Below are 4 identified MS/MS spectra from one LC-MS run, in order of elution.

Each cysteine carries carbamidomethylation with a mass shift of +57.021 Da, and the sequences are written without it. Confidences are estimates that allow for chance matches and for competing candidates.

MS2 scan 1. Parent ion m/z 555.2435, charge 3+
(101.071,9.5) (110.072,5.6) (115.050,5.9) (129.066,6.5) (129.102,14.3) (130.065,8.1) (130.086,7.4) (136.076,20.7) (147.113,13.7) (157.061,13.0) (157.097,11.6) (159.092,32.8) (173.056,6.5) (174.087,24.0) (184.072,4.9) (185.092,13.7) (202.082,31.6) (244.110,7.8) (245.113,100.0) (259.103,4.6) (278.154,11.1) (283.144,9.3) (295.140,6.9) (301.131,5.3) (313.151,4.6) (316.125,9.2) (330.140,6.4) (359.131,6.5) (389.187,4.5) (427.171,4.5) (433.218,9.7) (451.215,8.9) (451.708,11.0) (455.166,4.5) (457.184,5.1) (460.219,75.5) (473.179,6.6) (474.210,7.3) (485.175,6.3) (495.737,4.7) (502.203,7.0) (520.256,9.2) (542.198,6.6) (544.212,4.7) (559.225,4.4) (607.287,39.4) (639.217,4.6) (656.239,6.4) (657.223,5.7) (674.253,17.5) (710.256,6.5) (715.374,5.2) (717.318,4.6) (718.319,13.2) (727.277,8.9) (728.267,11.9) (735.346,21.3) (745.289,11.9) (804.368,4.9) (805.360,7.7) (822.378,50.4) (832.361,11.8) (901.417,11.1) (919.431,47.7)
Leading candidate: NSGGWGDAPSQSNQMK (confidence 99%)
Mods: none | Precursor error: +1.8 ppm | Backbone bonds with an ion: 13 of 15 | Organism: Homo sapiens | Neutral mass: 1662.709 Da | Residues the ladder does not order: N1-S2, N13-Q14
Annotation:
- y1, 147.113
- y2, 278.154
- y4, 520.256
- y5, 607.287
- y6, 735.346
- y7, 822.378
- y8, 919.431
- y8 2+, 460.219
- y9 2+, 495.737
- b2, 202.082
- b3, 259.103
- b4, 316.125
- b5, 502.203
- b6, 559.225
- b7, 674.253
- b8, 745.289
- y1-H2O, 129.102
- y1-NH3, 130.086
- y3-NH3, 389.187
- y5-H2O 2+, 295.140
- y6-NH3, 718.319
- y7-H2O, 804.368
- y8-H2O, 901.417
- y8-H2O 2+, 451.215
- y8-NH3 2+, 451.708
- b2-H2O, 184.072
- b5-NH3, 485.175
- b6-NH3, 542.198
- b7-H2O, 656.239
- b7-NH3, 657.223
- b8-H2O, 727.277
- b8-NH3, 728.267
- a2, 174.087
- a5, 474.210
- prec 2+, 832.361
- GG internal, 115.050
- PS-CO internal, 157.097
- GD internal, 173.056
- PS internal, 185.092
- GW internal, 244.110
- GGW internal, 301.131
- PSQ internal, 313.151
- QSN internal, 330.140
- immonium Q, 101.071
- immonium W, 159.092

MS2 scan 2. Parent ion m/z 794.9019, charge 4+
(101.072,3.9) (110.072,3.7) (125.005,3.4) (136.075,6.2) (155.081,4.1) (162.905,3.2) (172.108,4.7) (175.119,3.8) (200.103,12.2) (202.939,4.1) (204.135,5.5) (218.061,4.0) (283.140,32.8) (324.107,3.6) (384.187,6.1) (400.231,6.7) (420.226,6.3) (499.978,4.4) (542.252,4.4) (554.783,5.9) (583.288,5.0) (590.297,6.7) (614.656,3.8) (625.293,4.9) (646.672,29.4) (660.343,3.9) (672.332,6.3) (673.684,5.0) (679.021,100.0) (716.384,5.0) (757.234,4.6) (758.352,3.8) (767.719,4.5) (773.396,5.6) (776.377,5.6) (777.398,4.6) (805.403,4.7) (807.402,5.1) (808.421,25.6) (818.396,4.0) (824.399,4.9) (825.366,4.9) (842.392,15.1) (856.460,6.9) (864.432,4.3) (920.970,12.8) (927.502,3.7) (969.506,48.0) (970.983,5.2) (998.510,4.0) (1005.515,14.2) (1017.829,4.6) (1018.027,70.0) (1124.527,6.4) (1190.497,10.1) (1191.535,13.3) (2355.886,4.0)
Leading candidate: AQTTAQASTPGQPPPQPQAPSHAAGQSALPQR (confidence 90%)
Mods: none | Precursor error: +0.8 ppm | Backbone bonds with an ion: 11 of 31 | Organism: Homo sapiens | Neutral mass: 3175.578 Da | Residues the ladder does not order: A1-Q2, T3-A7, S8-Q12, P15-Q16, P17-A19, P20-A23, G25-L29, P30-Q31
Annotation:
- y1, 175.119
- y3, 400.231
- y8, 856.460
- y9, 927.502
- y13 2+, 660.343
- y16 2+, 808.421
- y18 2+, 920.970
- y19 2+, 969.506
- y19 3+, 646.672
- y20 2+, 1018.027
- y20 3+, 679.021
- b2, 200.103
- b7, 672.332
- y8-NH3 2+, 420.226
- b3-H2O, 283.140
- b4-H2O, 384.187
- b6-H2O, 583.288
- b9-H2O, 842.392
- b12-H2O, 1124.527
- a2, 172.108
- PG internal, 155.081
- immonium Q, 101.072
- immonium H, 110.072

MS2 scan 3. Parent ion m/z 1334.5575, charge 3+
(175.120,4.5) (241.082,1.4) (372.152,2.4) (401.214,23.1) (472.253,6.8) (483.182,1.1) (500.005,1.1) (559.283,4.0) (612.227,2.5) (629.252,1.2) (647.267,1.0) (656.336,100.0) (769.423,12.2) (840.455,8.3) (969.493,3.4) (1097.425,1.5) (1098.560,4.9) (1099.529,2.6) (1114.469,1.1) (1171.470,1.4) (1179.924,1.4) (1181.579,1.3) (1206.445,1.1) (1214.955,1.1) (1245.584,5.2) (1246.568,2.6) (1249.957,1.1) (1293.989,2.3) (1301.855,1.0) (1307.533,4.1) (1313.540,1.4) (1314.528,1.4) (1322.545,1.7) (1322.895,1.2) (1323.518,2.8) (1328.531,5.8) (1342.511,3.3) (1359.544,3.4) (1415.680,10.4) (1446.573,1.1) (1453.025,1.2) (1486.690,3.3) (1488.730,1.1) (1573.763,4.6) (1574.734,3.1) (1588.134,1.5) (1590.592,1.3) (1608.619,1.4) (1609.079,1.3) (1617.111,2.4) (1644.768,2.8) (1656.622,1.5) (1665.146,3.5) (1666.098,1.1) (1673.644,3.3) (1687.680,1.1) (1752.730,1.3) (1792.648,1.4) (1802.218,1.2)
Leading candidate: QENQEAEREGGMSCSCSSGSGEASAGLM(ox)EEALPSAPER (confidence 90%)
Mods: oxidation on M28 | Precursor error: +2.3 ppm | Backbone bonds with an ion: 18 of 37 | Organism: Homo sapiens | Neutral mass: 4000.651 Da | Residues the ladder does not order: Q1-N3, Q4-E5, A6-E9, G10-M12, C14-E22, S24-A25, G26-L27, P36-E37
Annotation:
- y1, 175.120
- y3, 401.214
- y4, 472.253
- y5, 559.283
- y6, 656.336
- y7, 769.423
- y8, 840.455
- y9, 969.493
- y10, 1098.560
- y11, 1245.584
- y13, 1415.680
- y15, 1573.763
- y16, 1644.768
- b3, 372.152
- b5, 629.252
- b9, 1114.469
- b12, 1359.544
- b13, 1446.573
- b23 2+, 1214.955
- b25 2+, 1293.989
- b31 2+, 1617.111
- b32 2+, 1673.644
- y11-CH4SO, 1181.579
- y26-NH3 2+, 1313.540
- b2-NH3, 241.082
- b4-NH3, 483.182
- b5-NH3, 612.227
- b12-NH3, 1342.511
- b23-NH3 2+, 1206.445
- b24-NH3 2+, 1249.957
- b31-NH3 2+, 1608.619
- b32-NH3 2+, 1665.146
- prec-H2O 3+, 1328.531

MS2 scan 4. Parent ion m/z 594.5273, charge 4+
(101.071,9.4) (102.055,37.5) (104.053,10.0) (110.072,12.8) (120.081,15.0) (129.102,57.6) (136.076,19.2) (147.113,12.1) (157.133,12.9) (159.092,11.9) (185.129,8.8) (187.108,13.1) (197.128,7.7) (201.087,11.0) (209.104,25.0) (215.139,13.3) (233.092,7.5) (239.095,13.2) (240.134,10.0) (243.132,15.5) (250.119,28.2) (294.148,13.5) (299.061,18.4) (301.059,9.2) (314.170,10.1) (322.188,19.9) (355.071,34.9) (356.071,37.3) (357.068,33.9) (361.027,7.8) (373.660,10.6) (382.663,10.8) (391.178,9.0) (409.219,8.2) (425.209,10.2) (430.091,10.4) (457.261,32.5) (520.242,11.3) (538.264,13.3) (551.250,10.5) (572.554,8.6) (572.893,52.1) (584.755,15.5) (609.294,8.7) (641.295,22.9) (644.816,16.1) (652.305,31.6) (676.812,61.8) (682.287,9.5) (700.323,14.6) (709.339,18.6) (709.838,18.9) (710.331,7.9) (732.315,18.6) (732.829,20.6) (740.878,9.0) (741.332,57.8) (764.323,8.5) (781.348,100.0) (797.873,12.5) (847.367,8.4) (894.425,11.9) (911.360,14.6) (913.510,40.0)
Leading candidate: AHLSENELEALEKNDMEQM(ox)K (confidence 98%)
Mods: oxidation on M19 | Precursor error: +0.8 ppm | Backbone bonds with an ion: 15 of 19 | Organism: Homo sapiens | Neutral mass: 2374.080 Da | Residues the ladder does not order: A1-H2, E12-K13, N14-D15, E17-Q18
Annotation:
- y1, 147.113
- y2, 294.148
- y4, 551.250
- y5, 682.287
- y7, 911.360
- y9 2+, 584.755
- y10 2+, 641.295
- y11 2+, 676.812
- y12 2+, 741.332
- y13 2+, 797.873
- b2, 209.104
- b3, 322.188
- b4, 409.219
- b5, 538.264
- b6, 652.305
- b7, 781.348
- b7 2+, 391.178
- b8, 894.425
- y1-H2O, 129.102
- y7-CH4SO, 847.367
- y10-CH4SO 2+, 609.294
- y11-CH4SO 2+, 644.816
- y12-CH4SO 2+, 709.339
- y12-NH3 2+, 732.829
- b7-NH3, 764.323
- b7-NH3 2+, 382.663
- AL-CO internal, 157.133
- AL internal, 185.129
- EA internal, 201.087
- EL-CO internal, 215.139
- EL internal, 243.132
- LEA internal, 314.170
- immonium Q, 101.071
- immonium E, 102.055
- immonium M, 104.053
- immonium H, 110.072
- y12-CH4SO 2+ isotope, 709.838

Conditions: Taxonomy: Homo sapiens. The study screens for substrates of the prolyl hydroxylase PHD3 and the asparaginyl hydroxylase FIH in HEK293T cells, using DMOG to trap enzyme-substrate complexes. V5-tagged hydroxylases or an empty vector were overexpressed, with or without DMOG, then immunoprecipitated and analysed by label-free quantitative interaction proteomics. Recorded for this sample: strain: HEK293T; medium: DMEM with 10% fetal calf serum and 2 mM glutamine; method: Q Exactive, HCD, label-free. The enzyme used for digestion was trypsin. Acquired with HCD fragmentation.